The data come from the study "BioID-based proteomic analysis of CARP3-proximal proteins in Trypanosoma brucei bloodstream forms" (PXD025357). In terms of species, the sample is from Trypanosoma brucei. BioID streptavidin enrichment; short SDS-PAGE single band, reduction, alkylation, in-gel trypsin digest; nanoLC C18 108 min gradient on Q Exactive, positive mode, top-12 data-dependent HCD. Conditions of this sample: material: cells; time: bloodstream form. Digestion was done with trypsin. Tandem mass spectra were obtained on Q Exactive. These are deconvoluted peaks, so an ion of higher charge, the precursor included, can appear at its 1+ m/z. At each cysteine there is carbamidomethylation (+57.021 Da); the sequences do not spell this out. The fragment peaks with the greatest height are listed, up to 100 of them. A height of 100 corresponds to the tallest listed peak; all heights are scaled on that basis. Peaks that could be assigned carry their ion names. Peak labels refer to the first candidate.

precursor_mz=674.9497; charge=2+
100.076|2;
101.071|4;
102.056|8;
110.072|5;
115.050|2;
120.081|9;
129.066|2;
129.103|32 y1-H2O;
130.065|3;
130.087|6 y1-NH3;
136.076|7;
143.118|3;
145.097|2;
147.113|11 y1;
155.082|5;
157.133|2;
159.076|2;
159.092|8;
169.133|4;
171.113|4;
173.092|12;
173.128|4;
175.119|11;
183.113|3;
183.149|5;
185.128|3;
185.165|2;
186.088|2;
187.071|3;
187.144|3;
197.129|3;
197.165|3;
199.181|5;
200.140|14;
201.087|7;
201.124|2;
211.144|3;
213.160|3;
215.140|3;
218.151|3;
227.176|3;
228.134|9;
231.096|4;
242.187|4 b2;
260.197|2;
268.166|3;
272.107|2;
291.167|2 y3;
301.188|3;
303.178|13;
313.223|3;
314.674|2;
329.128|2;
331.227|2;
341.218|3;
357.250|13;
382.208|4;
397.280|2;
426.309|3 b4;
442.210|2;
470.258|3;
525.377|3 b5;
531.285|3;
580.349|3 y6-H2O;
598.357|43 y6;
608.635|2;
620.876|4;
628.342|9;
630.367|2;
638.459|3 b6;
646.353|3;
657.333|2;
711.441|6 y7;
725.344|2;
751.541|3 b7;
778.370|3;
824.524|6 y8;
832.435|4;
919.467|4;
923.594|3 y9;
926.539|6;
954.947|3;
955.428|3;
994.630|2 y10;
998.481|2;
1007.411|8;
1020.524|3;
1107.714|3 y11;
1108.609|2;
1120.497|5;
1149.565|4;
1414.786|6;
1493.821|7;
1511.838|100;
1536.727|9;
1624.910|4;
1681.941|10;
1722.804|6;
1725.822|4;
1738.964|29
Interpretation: KLLAVLIPPLGSK
P(correct): 0.99
Modified residues: none
Formula: C65H117N15O15
Precursor mass error: -0.4 ppm
Intensity explained: 21%
Cleavages seen: 8 of 12
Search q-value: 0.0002
Protein match: Protein YIPF (Tb08.26N11.770, Q581W2)
Protein's organism: Trypanosoma brucei
Precursor neutral mass: 1347.885 Da
Order not shown by the fragments: K1-L2, P8-L10, G11-S12